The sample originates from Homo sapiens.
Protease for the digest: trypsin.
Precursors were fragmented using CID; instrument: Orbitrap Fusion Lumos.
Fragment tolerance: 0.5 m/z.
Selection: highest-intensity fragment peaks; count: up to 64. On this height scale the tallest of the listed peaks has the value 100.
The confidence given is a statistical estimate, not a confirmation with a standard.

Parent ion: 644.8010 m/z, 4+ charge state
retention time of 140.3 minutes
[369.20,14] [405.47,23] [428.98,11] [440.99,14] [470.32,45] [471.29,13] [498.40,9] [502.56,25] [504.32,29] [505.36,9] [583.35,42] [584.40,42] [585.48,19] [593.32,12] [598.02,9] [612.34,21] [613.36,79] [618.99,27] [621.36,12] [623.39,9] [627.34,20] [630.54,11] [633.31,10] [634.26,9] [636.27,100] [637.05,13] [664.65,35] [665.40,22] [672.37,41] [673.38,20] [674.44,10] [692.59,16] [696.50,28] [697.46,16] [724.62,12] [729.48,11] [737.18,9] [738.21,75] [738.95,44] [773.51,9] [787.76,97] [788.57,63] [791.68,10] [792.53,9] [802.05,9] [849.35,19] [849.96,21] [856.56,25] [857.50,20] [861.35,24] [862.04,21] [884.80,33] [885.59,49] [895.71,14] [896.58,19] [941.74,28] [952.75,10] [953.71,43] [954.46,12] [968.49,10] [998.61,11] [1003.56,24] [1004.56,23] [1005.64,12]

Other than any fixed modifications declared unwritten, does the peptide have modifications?
Yes (a TMT 6/10/11-plex tag on the N-terminus, carbamidomethylation on C1, carbamidomethylation on C10 and carbamidomethylation on C14).

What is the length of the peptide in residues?
Its length is 20 residues.

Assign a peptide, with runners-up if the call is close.
[TMT6plex]-C[Carbamidomethyl]NPAHADGDC[Carbamidomethyl]FVFC[Carbamidomethyl]ILTHGR
Assignment confidence: confident, 99%
Not ruled out: none found

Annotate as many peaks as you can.
369.20 [y3]; 405.47 [b5²⁺]; 428.98 [y7²⁺]; 440.99 [b6²⁺]; 470.32 [y4]; 471.29 [y4 isotope]; 498.40 [b7²⁺]; 504.32 [b2]; 505.36 [b2 isotope]; 583.35 [y5]; 664.65 [b10²⁺]; 672.37 [b4]; 673.38 [b4 isotope]; 696.50 [y6]; 697.46 [y6 isotope]; 738.21 [b11²⁺]; 787.76 [b12²⁺]; 791.68 [y13²⁺]; 856.56 [y7]; 884.80 [y15²⁺]; 1003.56 [y8]

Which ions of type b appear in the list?
b2, b4, b5, b6, b7, b10, b11 and b12.